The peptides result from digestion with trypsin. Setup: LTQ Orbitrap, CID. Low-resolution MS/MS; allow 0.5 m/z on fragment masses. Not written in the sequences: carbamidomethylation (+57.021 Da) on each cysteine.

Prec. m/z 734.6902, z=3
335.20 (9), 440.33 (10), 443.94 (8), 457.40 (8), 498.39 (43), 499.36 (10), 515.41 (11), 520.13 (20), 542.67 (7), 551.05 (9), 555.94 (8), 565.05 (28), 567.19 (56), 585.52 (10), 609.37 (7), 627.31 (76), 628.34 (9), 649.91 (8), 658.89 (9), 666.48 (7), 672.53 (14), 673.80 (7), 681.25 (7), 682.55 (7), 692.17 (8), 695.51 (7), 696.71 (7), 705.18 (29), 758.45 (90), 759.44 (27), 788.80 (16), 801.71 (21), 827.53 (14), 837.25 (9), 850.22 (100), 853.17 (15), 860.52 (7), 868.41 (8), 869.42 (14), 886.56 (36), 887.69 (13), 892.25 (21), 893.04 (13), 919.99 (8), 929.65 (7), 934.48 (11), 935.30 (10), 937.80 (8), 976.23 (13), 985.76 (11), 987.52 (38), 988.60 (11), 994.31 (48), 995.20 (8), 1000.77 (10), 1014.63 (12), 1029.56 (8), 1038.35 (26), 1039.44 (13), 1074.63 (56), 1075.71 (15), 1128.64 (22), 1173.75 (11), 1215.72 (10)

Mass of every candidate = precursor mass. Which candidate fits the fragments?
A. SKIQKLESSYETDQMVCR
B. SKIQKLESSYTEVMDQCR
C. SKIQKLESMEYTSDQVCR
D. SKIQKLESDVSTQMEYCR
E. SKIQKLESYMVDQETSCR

D, that is, SKIQKLESDVSTQMEYCR. Matched b and y ions by option: 11 for A, 10 for B, 8 for C, 24 for D and 8 for E.

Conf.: high
Annotation: 335.20 = y2, 440.33 = b4-17, 443.94 = y6^2, 457.40 = b4, 498.39 = y3, 499.36 = y3+i, 515.41 = b9^2, 555.94 = b10-18^2, 565.05 = b10^2, 585.52 = b5, 609.37 = y4-18, 627.31 = y4, 628.34 = y4+i, 658.89 = b12^2, 758.45 = y5, 759.44 = y5+i, 788.80 = b14^2, 827.53 = b7, 853.17 = b15^2, 868.41 = y6-18, 869.42 = y6-17, 886.56 = y6, 887.69 = y6+i, 934.48 = b16^2, 937.80 = y15^2, 987.52 = y7, 988.60 = y7+i, 994.31 = y16^2, 1014.63 = b17^2, 1029.56 = b9, 1074.63 = y8, 1075.71 = y8+i, 1128.64 = b10, 1173.75 = y9, 1215.72 = b11